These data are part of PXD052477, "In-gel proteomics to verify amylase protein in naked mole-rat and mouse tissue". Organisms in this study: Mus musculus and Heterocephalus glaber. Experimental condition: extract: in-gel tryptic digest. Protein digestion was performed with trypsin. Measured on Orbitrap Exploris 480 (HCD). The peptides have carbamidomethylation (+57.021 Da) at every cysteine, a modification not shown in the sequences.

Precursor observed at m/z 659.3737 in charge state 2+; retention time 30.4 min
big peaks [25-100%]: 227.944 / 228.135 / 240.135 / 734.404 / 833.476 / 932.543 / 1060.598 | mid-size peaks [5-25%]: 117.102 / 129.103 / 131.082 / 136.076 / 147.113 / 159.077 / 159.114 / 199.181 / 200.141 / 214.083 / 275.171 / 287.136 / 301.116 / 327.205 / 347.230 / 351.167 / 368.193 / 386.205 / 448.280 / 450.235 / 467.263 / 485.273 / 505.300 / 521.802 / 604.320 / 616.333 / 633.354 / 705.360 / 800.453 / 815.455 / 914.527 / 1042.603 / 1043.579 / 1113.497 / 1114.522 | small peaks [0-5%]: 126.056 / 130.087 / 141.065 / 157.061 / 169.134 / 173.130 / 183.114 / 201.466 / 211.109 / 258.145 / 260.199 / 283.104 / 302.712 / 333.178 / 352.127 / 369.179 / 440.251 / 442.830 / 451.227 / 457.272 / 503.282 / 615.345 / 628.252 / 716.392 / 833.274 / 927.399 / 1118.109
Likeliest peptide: GTVQVVTQGTSLK
Reliability: 0.99
Also possible: -
Calculated monoisotopic mass: 1316.7300 Da; Mass error: +2.2 ppm; Matched intensity: 66%; Backbone bonds with an ion: 11 of 12; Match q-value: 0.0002; Source protein: D-3-phosphoglycerate dehydrogenase (PHGDH, G5BV17); Residues: 352-364; Organism: Heterocephalus glaber; Order taken from the database: G1-T2
Fragment ions: 147.113 is y1 +K, 260.199 is y2 +L, 347.230 is y3 +S, 448.280 is y4 +T, 505.300 is y5 +G, 633.354 is y6 +Q, 734.404 is y7 +T, 833.476 is y8 +V, 932.543 is y9 +V, 1060.598 is y10 +Q, 159.077 is b2 +GT, 258.145 is b3 +V, 386.205 is b4 +Q, 485.273 is b5 +V, 129.103 is y1-H2O, 130.087 is y1-NH3, 615.345 is y6-H2O, 616.333 is y6-NH3, 716.392 is y7-H2O, 914.527 is y9-H2O, 1043.579 is y10-NH3, 521.802 is y10-H2O++, 141.065 is b2-H2O, 240.135 is b3-H2O, 368.193 is b4-H2O, 369.179 is b4-NH3, 467.263 is b5-H2O, 131.082 is a2, 200.141 is internal VQ-CO, 228.135 is internal VQ, 287.136 is internal TQG, 327.205 is internal VQV